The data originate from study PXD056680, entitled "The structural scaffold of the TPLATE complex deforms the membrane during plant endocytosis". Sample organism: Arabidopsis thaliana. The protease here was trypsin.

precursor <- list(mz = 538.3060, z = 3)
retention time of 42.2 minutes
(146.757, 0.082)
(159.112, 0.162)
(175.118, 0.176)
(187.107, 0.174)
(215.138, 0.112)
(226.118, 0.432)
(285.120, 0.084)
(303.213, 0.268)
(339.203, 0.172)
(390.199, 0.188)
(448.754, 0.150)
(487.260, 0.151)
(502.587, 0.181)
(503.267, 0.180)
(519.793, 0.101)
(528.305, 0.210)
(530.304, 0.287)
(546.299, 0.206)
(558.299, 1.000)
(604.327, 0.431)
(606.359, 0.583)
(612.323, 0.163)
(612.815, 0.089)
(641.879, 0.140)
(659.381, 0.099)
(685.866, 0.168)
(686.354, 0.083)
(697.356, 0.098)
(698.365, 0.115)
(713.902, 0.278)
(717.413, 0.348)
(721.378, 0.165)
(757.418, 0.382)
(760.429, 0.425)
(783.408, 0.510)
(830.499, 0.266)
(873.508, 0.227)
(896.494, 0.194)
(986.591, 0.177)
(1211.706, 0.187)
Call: RVSGSAPQLITIGADK - highly likely, 90%
Theoretical neutral mass: 1611.8944 Da
Precursor error: +1.1 ppm
Intensity explained: 42%
Backbone bonds with an ion: 6 of 15
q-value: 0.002
Neutral mass: 1611.896 Da
Order not fixed by the main ion series: R1-S5, P7-Q8, T11-I12, G13-K16
Fragment matches:
339.203 internal PQL
390.199 y4
448.754 b9^2+
487.260 b5
519.793 y10-17^2+
528.305 y10^2+
530.304 a6
558.299 b6
604.327 y6
717.413 y7
783.408 b8
830.499 y8
896.494 b9